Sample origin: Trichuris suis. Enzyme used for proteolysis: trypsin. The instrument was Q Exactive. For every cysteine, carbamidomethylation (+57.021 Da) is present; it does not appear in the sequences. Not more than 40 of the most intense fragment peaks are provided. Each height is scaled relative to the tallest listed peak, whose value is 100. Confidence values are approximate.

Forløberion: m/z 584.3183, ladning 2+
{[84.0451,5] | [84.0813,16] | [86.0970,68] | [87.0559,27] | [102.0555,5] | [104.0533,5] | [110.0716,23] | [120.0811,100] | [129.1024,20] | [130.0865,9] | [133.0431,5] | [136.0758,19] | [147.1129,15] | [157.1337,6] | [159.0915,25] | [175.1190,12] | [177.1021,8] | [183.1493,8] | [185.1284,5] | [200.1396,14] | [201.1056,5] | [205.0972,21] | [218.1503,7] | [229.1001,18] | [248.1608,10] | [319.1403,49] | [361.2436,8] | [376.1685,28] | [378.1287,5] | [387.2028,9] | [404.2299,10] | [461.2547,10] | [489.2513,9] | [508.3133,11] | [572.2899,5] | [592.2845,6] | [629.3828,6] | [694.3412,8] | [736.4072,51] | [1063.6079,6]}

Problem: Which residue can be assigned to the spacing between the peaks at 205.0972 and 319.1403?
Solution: Observed 114.0431, residue mass 114.0429, matched to asparagine (N).

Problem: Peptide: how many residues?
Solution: Peptide length = 10 residues.

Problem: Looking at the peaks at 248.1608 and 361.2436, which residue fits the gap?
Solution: Observed difference: 113.0828. Matching residue: leucine or isoleucine (L/I). Residue mass: 113.0841.

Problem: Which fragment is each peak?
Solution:
120.0811: F immonium
86.0970: L/I immonium
736.4072: y6
319.1403: b3
376.1685: internal-PMF
87.0559: N immonium
205.0972: b2
129.1024: y1-18
229.1001: internal-PM
84.0813: K-17 immonium
147.1129: y1
508.3133: y4
248.1608: y2
130.0865: y1-17
489.2513: internal-IPMF
177.1021: a2
361.2436: y3
201.1056: internal-PM-28
104.0533: M immonium

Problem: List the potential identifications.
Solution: FGNIPMFLTK, 0.99

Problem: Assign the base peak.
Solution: The peak at m/z 120.0811 is assigned to F immonium, which represents the immonium ion of phenylalanine.

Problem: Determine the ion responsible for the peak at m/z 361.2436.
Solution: The peak at m/z 361.2436 comes from y3, that is, the last 3 residues (LTK), charge 1+.

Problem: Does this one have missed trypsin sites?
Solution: No, none.